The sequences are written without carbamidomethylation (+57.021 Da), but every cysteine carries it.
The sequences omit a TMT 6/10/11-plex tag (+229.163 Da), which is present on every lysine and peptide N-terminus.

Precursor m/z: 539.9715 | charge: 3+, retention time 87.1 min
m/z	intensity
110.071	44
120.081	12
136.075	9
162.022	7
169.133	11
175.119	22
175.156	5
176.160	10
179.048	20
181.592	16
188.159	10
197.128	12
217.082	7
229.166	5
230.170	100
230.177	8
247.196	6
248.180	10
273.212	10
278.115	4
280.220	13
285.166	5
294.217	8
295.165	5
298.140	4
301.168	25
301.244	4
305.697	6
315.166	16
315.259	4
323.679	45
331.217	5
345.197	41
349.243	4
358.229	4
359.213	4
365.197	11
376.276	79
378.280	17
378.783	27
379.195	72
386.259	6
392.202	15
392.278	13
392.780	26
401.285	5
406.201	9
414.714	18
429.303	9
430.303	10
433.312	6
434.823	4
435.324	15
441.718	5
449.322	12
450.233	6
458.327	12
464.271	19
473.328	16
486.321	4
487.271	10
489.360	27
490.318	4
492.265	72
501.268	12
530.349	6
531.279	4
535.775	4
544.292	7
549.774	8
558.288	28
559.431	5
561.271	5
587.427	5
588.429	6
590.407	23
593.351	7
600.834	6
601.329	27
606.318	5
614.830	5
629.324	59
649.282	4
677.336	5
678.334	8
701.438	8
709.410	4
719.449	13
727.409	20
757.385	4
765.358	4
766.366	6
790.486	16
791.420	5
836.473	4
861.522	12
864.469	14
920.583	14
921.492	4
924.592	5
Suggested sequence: DFHQAAETLK (secure)
Modified residues: only the fixed ones
Intensity explained: 48%
Bond coverage: 9 of 9
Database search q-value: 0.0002
Stretches of unproven order: none
Ion assignments: 230.170 = cleaved tag | 376.276 = y1 | 379.195 = b4²⁺ | 492.265 = b2 | 629.324 = b3 | 110.071 = immonium H | 345.197 = b1 | 489.360 = y2 | 601.329 = a3 | 590.407 = y3 | 464.271 = a2 | 414.714 = b5²⁺ | 790.486 = y5 | 315.166 = b3²⁺ | 719.449 = y4 | 120.081 = immonium F | 861.522 = y6 | 406.201 = b5-NH3²⁺ | 701.438 = y4-H2O | 450.233 = b6²⁺ | 441.718 = b6-NH3²⁺ | 757.385 = b4

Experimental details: The sample material stems from Sus scrofa domesticus. Recorded for this sample: material: lung tissue; tmt mix: control and hydrogen sulfide inhalation lung samples; fraction: fraction 4. The peptides result from digestion with trypsin. For these measurements the instrument was Orbitrap Fusion Lumos and fragmentation was done by HCD.